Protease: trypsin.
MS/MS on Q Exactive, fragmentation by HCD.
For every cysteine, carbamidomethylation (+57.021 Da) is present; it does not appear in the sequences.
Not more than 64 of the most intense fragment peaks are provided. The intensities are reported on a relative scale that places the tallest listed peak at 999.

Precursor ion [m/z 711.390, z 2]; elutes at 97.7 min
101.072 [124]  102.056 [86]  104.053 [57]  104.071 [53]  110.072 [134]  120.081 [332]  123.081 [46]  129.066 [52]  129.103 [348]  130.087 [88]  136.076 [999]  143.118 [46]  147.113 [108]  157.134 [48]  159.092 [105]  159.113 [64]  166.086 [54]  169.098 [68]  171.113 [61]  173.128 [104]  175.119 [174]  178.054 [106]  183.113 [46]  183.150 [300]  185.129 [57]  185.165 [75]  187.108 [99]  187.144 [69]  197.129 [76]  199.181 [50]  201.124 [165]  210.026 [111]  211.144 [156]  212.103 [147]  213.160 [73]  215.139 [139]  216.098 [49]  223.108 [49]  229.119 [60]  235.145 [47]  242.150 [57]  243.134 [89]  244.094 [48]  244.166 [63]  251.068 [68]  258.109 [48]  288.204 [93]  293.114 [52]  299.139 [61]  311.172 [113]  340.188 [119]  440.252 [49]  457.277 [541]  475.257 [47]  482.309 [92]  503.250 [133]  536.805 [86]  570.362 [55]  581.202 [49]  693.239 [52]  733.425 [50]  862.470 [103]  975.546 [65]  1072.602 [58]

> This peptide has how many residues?
Length: 12 residues.

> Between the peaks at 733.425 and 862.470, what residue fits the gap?
The gap comes to 129.045. The residue that fits is glutamate (E), residue mass 129.043.

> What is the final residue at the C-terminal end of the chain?
K = lysine.

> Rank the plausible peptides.
#1 VSYPLEYIPNVK (confidence 99%)

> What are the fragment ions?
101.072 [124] [unassigned]  102.056 [86] [imm. E]  104.053 [57] [unassigned]  104.071 [53] [unassigned]  110.072 [134] [unassigned]  120.081 [332] [unassigned]  123.081 [46] [unassigned]  129.066 [52] [unassigned]  129.103 [348] [y1-18]  130.087 [88] [y1-17]  136.076 [999] [imm. Y]  143.118 [46] [unassigned]  147.113 [108] [y1]  157.134 [48] [unassigned]  159.092 [105] [unassigned]  159.113 [64] [a2]  166.086 [54] [unassigned]  169.098 [68] [b2-18]  171.113 [61] [unassigned]  173.128 [104] [unassigned]  175.119 [174] [unassigned]  178.054 [106] [unassigned]  183.113 [46] [unassigned]  183.150 [300] [unassigned]  185.129 [57] [unassigned]  185.165 [75] [unassigned]  187.108 [99] [b2]  187.144 [69] [unassigned]  197.129 [76] [unassigned]  199.181 [50] [unassigned]  201.124 [165] [unassigned]  210.026 [111] [unassigned]  211.144 [156] [unassigned]  212.103 [147] [unassigned]  213.160 [73] [unassigned]  215.139 [139] [unassigned]  216.098 [49] [unassigned]  223.108 [49] [unassigned]  229.119 [60] [unassigned]  235.145 [47] [unassigned]  242.150 [57] [unassigned]  243.134 [89] [unassigned]  244.094 [48] [unassigned]  244.166 [63] [unassigned]  251.068 [68] [unassigned]  258.109 [48] [unassigned]  288.204 [93] [unassigned]  293.114 [52] [unassigned]  299.139 [61] [unassigned]  311.172 [113] [internal-PNV]  340.188 [119] [internal-PLE]  440.252 [49] [y4-17]  457.277 [541] [y4]  475.257 [47] [unassigned]  482.309 [92] [unassigned]  503.250 [133] [internal-YPLE]  536.805 [86] [y9^2]  570.362 [55] [y5]  581.202 [49] [unassigned]  693.239 [52] [unassigned]  733.425 [50] [y6]  862.470 [103] [y7]  975.546 [65] [y8]  1072.602 [58] [y9]

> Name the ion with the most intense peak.
The m/z 136.076 peak is imm. Y, meaning the immonium ion of tyrosine.

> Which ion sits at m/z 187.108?
The identity of the m/z 187.108 peak is b2: the first 2 residues (VS), charge 1+.

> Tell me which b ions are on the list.
b2.

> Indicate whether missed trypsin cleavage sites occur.
None were missed.